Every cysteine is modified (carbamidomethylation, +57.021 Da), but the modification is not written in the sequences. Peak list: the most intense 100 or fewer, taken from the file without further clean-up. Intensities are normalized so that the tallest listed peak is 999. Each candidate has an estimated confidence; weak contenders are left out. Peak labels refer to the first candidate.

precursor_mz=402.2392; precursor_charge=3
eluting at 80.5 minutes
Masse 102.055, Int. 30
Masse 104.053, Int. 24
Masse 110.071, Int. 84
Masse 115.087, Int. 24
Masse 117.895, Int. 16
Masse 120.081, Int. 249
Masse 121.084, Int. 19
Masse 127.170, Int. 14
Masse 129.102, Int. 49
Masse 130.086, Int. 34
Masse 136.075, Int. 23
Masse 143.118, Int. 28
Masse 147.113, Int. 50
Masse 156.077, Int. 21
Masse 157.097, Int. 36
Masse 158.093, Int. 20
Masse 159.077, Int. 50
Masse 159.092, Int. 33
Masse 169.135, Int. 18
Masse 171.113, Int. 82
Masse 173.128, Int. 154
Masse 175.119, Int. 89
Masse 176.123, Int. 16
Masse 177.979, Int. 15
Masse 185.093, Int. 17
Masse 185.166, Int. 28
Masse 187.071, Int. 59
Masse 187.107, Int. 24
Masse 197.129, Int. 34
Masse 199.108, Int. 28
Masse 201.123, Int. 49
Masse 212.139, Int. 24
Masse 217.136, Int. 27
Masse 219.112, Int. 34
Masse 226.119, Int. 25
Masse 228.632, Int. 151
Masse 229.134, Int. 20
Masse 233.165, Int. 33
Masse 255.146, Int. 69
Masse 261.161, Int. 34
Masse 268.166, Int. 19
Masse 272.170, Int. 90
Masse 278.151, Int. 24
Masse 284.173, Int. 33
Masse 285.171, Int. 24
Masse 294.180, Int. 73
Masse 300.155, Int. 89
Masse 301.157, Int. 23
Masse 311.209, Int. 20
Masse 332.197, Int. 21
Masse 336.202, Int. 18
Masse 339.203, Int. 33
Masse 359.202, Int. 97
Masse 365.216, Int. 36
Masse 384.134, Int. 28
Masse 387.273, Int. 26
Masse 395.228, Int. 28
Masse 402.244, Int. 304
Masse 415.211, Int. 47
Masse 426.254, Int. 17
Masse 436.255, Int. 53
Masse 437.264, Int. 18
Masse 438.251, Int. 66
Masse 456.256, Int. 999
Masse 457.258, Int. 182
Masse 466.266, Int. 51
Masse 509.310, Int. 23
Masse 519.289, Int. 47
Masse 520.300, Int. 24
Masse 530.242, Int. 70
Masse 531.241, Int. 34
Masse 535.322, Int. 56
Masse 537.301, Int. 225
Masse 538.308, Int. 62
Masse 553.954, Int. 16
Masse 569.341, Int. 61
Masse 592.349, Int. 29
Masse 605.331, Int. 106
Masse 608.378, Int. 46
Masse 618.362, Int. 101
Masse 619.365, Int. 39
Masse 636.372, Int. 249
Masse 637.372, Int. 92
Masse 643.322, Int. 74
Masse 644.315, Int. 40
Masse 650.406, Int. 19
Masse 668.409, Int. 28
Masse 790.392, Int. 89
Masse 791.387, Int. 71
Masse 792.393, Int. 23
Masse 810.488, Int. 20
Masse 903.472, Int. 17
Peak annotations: PS-CO internal 157.097 | y1-NH3 158.093 | PV-CO internal 169.135 | a2 171.113 | y1 175.119 | y1 iso1 176.123 | PS internal 185.093 | PV internal 197.129 | b2 199.108 | y4^2 228.632 | y4^2 iso1 229.134 | y2-NH3 255.146 | a3 268.166 | y2 272.170 | b3-H2O 278.151 | y5^2 285.171 | PPV internal 294.180 | PVAA internal 339.203 | y3 359.202 | PPVA internal 365.216 | b4 395.228 | PPVAA internal 436.255 | y4-H2O 438.251 | y4 456.256 | y4 iso1 457.258 | b5 466.266 | a6 509.310 | b6-H2O 519.289 | PPVAAV internal 535.322 | b6 537.301 | b6 iso1 538.308 | y5 569.341 | a7 608.378 | b7-H2O 618.362 | b7-H2O iso1 619.365 | b7 636.372 | b7 iso1 637.372 | y6-H2O 650.406 | y6 668.409 | y8 810.488
First choice: TPPVAAVLPSPR
Confidence: high
Lower-ranked matches: none
Molecular formula: C55H93N15O15
Bonds covered: 9 of 11
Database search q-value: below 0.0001
Residues whose order the peaks leave open: T1-P2, P3-V4
Probably mixed in: IGEIFIDMHK (3+, m/z 401.55): y1 147.113 | y2 284.173 | b3 300.155 | y3 415.211 | y4 530.242 | y5 643.322 | y6 790.392 | y7 903.472

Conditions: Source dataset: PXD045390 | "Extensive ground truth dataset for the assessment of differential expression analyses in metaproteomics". The digest was prepared with trypsin. Fragment spectra were generated by HCD and measured on Orbitrap Exploris 480.